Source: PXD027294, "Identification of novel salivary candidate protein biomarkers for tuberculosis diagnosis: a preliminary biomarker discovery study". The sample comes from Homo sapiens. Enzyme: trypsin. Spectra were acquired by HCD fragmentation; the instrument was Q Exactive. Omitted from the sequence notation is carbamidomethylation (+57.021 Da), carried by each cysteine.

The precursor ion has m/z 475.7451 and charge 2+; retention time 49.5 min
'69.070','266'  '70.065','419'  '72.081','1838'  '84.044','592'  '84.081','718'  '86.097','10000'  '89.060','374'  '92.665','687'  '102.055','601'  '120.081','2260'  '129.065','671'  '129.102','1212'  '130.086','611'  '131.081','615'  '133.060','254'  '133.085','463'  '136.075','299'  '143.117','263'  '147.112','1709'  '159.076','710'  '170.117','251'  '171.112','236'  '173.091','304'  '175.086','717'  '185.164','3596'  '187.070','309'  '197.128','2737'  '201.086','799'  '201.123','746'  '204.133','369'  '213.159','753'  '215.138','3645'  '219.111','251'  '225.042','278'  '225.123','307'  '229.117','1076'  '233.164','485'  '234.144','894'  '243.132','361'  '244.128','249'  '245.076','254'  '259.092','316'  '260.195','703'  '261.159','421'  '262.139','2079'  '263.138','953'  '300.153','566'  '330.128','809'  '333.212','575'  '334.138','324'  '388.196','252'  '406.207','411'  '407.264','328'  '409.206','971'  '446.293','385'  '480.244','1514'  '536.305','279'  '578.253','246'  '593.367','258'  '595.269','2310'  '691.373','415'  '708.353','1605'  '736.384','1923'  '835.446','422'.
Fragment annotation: 147.112 (y1 +K), 262.139 (y2 +D), 409.206 (y3 +F), 480.244 (y4 +A), 595.269 (y5 +D), 708.353 (y6 +L), 243.132 (b2 +EI), 129.102 (y1-H2O), 130.086 (y1-NH3), 244.128 (y2-H2O), 225.123 (b2-H2O), 102.055 (a1), 215.138 (a2), 159.076 (internal-DA-CO), 187.070 (internal-DA), 201.123 (internal-LD-CO), 219.111 (internal-AF), 229.117 (internal-LD), 300.153 (internal-LDA), 334.138 (internal-DAF), 84.044 (E-H2O immonium), 84.081 (K-NH3 immonium), 86.097 (L/I immonium), 120.081 (F immonium)
ID: EILDAFDK
Reliability: very high
Chemical formula: C43H67N9O15 | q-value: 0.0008 | Source protein: Prosaposin (PSAP, P07602) | Protein positions: 337-344 | Organism: Homo sapiens | Measured neutral mass: 949.476 Da